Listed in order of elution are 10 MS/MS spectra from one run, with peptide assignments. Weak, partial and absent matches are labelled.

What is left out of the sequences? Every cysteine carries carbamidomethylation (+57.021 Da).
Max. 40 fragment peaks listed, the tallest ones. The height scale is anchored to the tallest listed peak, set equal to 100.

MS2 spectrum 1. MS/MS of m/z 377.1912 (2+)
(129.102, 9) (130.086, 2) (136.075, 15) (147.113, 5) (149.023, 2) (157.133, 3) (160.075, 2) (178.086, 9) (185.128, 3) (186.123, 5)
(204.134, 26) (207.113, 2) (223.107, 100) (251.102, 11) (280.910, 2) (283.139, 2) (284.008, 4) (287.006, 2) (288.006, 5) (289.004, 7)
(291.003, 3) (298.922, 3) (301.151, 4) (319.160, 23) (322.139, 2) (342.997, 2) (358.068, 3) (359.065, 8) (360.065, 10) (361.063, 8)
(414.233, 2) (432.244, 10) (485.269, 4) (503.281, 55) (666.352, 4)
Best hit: SYALDGK
Confidence in the match: 99%
Error: -3.5 ppm | Protein's organism: Homo sapiens | Measured neutral mass: 752.368 Da | Stretches of unproven order: S1-Y2
Marked peaks: a2 = 223.107 | y5 = 503.281 | y2 = 204.134 | y3 = 319.160 | immonium Y = 136.075 | b2 = 251.102 | y4 = 432.244 | y1-H2O = 129.102 | y1 = 147.113 | y2-H2O = 186.123 | y5-H2O = 485.269 | y3-H2O = 301.151 | int. AL-CO = 157.133 | int. AL = 185.128 | b3 = 322.139 | y4-H2O = 414.233 | y1-NH3 = 130.086

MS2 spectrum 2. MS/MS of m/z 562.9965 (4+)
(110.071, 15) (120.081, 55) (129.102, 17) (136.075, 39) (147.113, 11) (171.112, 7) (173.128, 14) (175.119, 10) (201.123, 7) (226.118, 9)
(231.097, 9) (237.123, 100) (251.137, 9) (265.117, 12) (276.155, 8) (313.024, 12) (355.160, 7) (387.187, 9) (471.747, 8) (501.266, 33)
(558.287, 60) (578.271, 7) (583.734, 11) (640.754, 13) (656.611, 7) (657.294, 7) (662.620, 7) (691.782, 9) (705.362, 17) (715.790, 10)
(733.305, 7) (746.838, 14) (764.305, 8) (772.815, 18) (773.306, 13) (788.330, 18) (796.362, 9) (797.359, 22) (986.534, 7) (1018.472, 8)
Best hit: TYGQN(deam)GHTHFGNDNFGPQEK
Confidence in the match: 65%
Next best: TYGQNGHTHFGN(deam)DNFGPQEK [10%]; TYGQ(deam)NGHTHFGNDNFGPQEK [10%]
Too few site-determining ions to place the modification firmly.
Protein's organism: Homo sapiens | Measured neutral mass: 2247.957 Da
Marked peaks, taking the likeliest candidate: a2 = 237.123 | y5 = 558.287 | immonium F = 120.081 | immonium Y = 136.075 | y4 = 501.266 | b14++ = 772.815 | y1-H2O = 129.102 | y6 = 705.362 | immonium H = 110.071 | b2 = 265.117 | y1 = 147.113 | b13++ = 715.790 | int. PQ = 226.118 | y4++ = 251.137 | y3-NH3 = 387.187 | y2 = 276.155 | int. PQE = 355.160

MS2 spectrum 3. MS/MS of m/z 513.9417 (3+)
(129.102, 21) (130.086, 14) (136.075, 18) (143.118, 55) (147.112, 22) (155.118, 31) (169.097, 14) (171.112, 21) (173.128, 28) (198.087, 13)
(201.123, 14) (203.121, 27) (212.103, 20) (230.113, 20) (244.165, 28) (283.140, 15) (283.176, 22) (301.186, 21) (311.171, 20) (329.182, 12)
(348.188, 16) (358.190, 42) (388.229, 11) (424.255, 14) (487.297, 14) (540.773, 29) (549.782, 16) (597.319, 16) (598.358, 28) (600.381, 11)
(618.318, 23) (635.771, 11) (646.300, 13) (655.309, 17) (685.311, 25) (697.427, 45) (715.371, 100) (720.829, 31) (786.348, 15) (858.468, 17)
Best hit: GATVLPANTPGNVGSGK
Confidence in the match: 90%
Error: -1.3 ppm | Protein's organism: Homo sapiens | Measured neutral mass: 1538.803 Da | Stretches of unproven order: G1-T3, P6-T9, G11-V13, G14-G16
Marked peaks: y8 = 715.371 | y8++ = 358.190 | y12-H2O++ = 540.773 | y7 = 618.318 | y1 = 147.112 | a4 = 301.186 | y1-H2O = 129.102 | b3 = 230.113 | b3-H2O = 212.103 | b4-H2O = 311.171 | y13-H2O++ = 597.319 | y12++ = 549.782 | y4 = 348.188 | int. PAN = 283.140 | b5-H2O = 424.255 | y1-NH3 = 130.086 | b4 = 329.182

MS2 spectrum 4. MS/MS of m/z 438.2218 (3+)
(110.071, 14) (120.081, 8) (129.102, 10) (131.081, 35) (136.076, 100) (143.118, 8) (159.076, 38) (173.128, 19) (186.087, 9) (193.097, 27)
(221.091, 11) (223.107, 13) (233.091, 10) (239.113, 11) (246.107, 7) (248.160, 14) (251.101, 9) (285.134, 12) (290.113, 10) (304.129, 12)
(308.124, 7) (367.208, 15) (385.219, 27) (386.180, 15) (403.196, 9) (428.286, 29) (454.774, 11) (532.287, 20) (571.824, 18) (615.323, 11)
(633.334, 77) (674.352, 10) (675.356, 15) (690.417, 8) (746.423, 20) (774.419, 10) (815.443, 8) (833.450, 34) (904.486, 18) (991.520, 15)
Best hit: TGYSASITFHTK
Confidence in the match: 99%
Error: -1.8 ppm | Protein's organism: Homo sapiens | Measured neutral mass: 1311.644 Da | Stretches of unproven order: T1-G2, T11-K12
Marked peaks: immonium Y = 136.076 | y5 = 633.334 | b2 = 159.076 | a2 = 131.081 | y7 = 833.450 | y3 = 385.219 | int. GY-CO = 193.097 | y6 = 746.423 | y4 = 532.287 | y8 = 904.486 | y9 = 991.520 | int. TFH = 386.180 | y3-H2O = 367.208 | y2 = 248.160 | immonium H = 110.071 | int. YS-CO = 223.107 | b3-H2O = 304.129 | int. FH = 285.134 | y5-H2O = 615.323 | int. GY = 221.091 | int. HT = 239.113 | int. YS-H2O = 233.091 | y1-H2O = 129.102 | int. GYS-H2O = 290.113 | int. YS = 251.101 | y7-H2O = 815.443 | immonium F = 120.081 | int. SAS = 246.107 | int. GYS = 308.124

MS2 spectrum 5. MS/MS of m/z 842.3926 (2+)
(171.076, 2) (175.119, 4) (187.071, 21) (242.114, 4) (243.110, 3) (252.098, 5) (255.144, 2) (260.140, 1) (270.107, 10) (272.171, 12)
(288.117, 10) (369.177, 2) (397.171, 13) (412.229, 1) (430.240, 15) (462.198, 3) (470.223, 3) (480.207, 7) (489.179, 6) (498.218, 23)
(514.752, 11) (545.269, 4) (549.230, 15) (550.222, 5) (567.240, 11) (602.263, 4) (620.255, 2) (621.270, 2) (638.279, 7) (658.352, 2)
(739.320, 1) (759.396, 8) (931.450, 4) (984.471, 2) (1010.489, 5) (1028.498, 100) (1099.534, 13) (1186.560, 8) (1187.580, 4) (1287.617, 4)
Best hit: (pyro)-QVGETSAPGDTLDGTPR
Confidence in the match: 99%
Error: -2.4 ppm | Protein's organism: Homo sapiens | Measured neutral mass: 1682.771 Da | Stretches of unproven order: Q1-E4, G9-D10, G14-T15
Marked peaks: y10 = 1028.498 | b5 = 498.218 | int. GE = 187.071 | y4 = 430.240 | b4 = 397.171 | y11 = 1099.534 | y2 = 272.171 | y10++ = 514.752 | b6-H2O = 567.240 | int. GET = 288.117 | int. PGD = 270.107 | y12 = 1186.560 | y7 = 759.396 | b7-H2O = 638.279 | b5-H2O = 480.207 | y10-H2O = 1010.489 | y13 = 1287.617 | y5 = 545.269 | y1 = 175.119 | y9 = 931.450 | a5 = 470.223 | y2-NH3 = 255.144 | y6 = 658.352 | a4 = 369.177 | y4-H2O = 412.229

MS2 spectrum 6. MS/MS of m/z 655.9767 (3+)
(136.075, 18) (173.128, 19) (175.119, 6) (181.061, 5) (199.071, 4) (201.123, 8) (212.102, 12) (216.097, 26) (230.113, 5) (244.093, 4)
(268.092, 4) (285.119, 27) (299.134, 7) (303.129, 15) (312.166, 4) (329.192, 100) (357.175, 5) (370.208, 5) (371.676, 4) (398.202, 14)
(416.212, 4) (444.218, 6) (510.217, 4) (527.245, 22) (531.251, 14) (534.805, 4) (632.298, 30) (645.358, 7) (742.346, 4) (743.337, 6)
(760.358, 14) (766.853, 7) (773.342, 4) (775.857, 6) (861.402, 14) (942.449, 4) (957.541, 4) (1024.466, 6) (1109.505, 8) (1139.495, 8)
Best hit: SQSLPNSLDYTQTSDPGR
Confidence in the match: 99%
Error: +0.4 ppm | Protein's organism: Homo sapiens | Measured neutral mass: 1964.908 Da | Stretches of unproven order: S1-Q2, P5-L8, P16-G17
Marked peaks: y3 = 329.192 | y6 = 632.298 | b3-H2O = 285.119 | b2 = 216.097 | int. PNSLD = 527.245 | int. SL-CO = 173.128 | immonium Y = 136.075 | b3 = 303.129 | y5 = 531.251 | y7 = 760.358 | b4-H2O = 398.202 | y8 = 861.402 | int. PN = 212.102 | int. SL = 201.123 | y10 = 1139.495 | int. PNS = 299.134 | y14-H2O++ = 766.853 | y1 = 175.119 | y7-NH3 = 743.337 | y14++ = 775.857 | y9 = 1024.466 | y4 = 444.218 | int. TQ = 230.113 | b4 = 416.212 | b9 = 942.449 | y3-NH3 = 312.166 | y7-H2O++ = 371.676 | b2-NH3 = 199.071 | y7-H2O = 742.346

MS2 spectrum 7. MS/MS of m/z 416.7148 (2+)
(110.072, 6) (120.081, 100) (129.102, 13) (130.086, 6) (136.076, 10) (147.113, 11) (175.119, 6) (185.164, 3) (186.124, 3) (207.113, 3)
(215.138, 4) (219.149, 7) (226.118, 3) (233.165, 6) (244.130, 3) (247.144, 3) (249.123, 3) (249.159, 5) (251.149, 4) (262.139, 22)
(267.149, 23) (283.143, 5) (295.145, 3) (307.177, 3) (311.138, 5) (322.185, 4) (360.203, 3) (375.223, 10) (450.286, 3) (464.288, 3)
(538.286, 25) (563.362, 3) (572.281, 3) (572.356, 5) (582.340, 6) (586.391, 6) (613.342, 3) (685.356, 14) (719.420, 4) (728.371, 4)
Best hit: FFYLDK
Confidence in the match: 99%
Error: -2.0 ppm | Protein's organism: Homo sapiens | Measured neutral mass: 831.415 Da | Stretches of unproven order: none
Marked peaks: immonium F = 120.081 | y4 = 538.286 | a2 = 267.149 | y2 = 262.139 | y5 = 685.356 | y1-H2O = 129.102 | y1 = 147.113 | immonium Y = 136.076 | y3 = 375.223 | y1-NH3 = 130.086 | int. FY-CO = 283.143 | int. FY = 311.138 | b2 = 295.145 | y2-H2O = 244.130

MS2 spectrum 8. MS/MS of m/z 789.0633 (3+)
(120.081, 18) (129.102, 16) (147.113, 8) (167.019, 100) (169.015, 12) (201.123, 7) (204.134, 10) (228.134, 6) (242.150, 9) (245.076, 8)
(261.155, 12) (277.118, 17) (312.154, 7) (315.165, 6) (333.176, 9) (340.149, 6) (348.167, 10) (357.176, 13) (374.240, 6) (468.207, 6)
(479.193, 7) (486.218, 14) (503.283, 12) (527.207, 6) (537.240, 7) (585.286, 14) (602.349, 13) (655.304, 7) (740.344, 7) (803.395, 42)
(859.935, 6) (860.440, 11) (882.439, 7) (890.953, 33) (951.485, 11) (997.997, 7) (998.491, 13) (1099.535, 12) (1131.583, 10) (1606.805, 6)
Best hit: EDIQVPPGNGNIGNMQVVAVEGK
Confidence in the match: 90%
Error: -2.7 ppm | Protein's organism: Homo sapiens | Measured neutral mass: 2364.168 Da | Stretches of unproven order: E1-D2, I3-Q4, P6-I12, G13-V17, A19-V20
Marked peaks: y18++ = 890.953 | y1-H2O = 129.102 | b4 = 486.218 | b5 = 585.286 | y6 = 602.349 | int. DIQ = 357.176 | y5 = 503.283 | y11 = 1131.583 | y2 = 204.134 | y3 = 333.176 | y1 = 147.113 | b2 = 245.076 | y18-NH3++ = 882.439 | int. PPGNGN = 537.240 | y3-H2O = 315.165 | b3-H2O = 340.149 | b4-H2O = 468.207

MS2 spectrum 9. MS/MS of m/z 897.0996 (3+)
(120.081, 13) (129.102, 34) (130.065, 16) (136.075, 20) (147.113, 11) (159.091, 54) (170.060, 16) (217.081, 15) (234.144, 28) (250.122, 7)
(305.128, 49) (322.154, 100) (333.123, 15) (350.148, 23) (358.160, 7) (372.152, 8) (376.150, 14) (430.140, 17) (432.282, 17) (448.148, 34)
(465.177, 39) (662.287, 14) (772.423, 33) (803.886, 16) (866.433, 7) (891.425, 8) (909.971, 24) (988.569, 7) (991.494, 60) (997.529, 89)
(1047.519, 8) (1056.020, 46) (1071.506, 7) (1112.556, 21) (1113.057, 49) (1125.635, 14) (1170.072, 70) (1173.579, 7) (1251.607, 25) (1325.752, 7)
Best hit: WYDLEYSNEYSLKPQPQDVVSK with an M+1 precursor
Confidence in the match: 90%
Protein's organism: Homo sapiens | Measured neutral mass: 2688.277 Da (M+1 peak) | Stretches of unproven order: N8-Y10, S11-L12, P14-Q15, P16-Q17
Marked peaks: a2 = 322.154 | y9 = 997.529 | y20++ = 1170.072 | y17++ = 991.494 | immonium W = 159.091 | y19++ M+1 = 1113.057 | y18++ = 1056.020 | b3 = 465.177 | y1-H2O = 129.102 | y7 = 772.423 | y2 = 234.144 | y21++ = 1251.607 | y16++ = 909.971 | b2 = 350.148 | y19++ = 1112.556 | immonium Y = 136.075 | y4 = 432.282 | y10 = 1125.635 | y1 = 147.113 | y18-NH3++ = 1047.519 | int. DLE = 358.160 | b17++ = 1071.506 | y12 = 1325.752 | y15++ = 866.433

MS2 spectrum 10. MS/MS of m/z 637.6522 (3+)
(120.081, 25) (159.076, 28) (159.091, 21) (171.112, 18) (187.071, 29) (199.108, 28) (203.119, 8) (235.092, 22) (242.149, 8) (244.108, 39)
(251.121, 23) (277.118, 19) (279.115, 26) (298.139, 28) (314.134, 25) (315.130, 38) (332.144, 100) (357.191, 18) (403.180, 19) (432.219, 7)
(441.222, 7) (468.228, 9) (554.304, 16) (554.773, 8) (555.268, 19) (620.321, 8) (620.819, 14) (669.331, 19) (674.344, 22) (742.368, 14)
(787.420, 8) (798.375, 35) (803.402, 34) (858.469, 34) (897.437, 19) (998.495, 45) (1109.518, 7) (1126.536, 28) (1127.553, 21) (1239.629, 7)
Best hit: DAQIGWIQTVEDLHER with an M+1 precursor
Confidence in the match: 90%
Protein's organism: Homo sapiens | Measured neutral mass: 1909.935 Da (M+1 peak) | Stretches of unproven order: D1-A2, I4-W6, H14-R16
Marked peaks: y8 = 998.495 | b3 = 315.130 | y6 = 798.375 | b2 = 187.071 | a2 = 159.076 | y9 = 1126.536 | immonium W = 159.091 | y7 = 897.437 | y5 = 669.331 | y9-NH3++ = 555.268 | int. IGW = 357.191 | y4 = 554.304 | y10++ M+1 = 620.819 | y10++ = 620.321 | y9-H2O++ = 554.773 | y3 = 441.222 | y9-NH3 = 1109.518 | y10 = 1239.629

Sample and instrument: Species of origin: Homo sapiens. Enzyme used for proteolysis: trypsin. These are HCD spectra.